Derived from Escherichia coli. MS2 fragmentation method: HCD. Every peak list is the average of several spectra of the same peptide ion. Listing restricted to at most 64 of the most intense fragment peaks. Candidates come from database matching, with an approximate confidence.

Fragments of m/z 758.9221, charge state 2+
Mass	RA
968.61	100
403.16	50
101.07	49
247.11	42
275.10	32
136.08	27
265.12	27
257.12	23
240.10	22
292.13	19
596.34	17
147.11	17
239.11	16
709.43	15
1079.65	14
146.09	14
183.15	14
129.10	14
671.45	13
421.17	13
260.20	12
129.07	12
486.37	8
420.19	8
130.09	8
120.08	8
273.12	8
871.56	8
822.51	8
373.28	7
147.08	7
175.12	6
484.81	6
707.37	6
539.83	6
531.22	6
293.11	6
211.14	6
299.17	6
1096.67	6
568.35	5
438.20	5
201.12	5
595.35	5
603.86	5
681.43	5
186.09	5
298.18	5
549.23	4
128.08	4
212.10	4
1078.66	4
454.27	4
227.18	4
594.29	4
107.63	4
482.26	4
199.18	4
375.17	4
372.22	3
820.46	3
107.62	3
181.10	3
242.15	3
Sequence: EYQQPISGQLLLK, 99%
Modified residues: none
Chemical formula: C69H113N17O21
Matched intensity: 72%
Protein: D-serine dehydratase (dsdA, P00926)
Order not fixed by the main ion series: E1-Y2, I6-S7, G8-Q9
Peak labels: 101.07: imm. Q; 129.10: y1-18; 130.09: y1-17; 136.08: imm. Y; 147.11: y1; 183.15: internal-PI-28; 186.09: internal-GQ; 199.18: internal-LL-28; 201.12: internal-IS; 211.14: internal-PI; 227.18: internal-LL; 242.15: internal-QL; 257.12: internal-QQ; 260.20: y2; 265.12: a2; 273.12: internal-SGQ; 275.10: b2-18; 292.13: internal-YQ; 293.11: b2; 298.18: internal-PIS; 299.17: internal-GQL; 373.28: y3; 403.16: b3-18; 420.19: internal-YQQ; 421.17: b3; 484.81: y9^2+; 486.37: y4; 531.22: b4-18; 539.83: y10-18^2+; 549.23: b4; 596.34: internal-PISGQL; 603.86: y11-18^2+; 671.45: y6; 871.56: y8; 968.61: y9; 1078.66: y10-18; 1079.65: y10-17; 1096.67: y10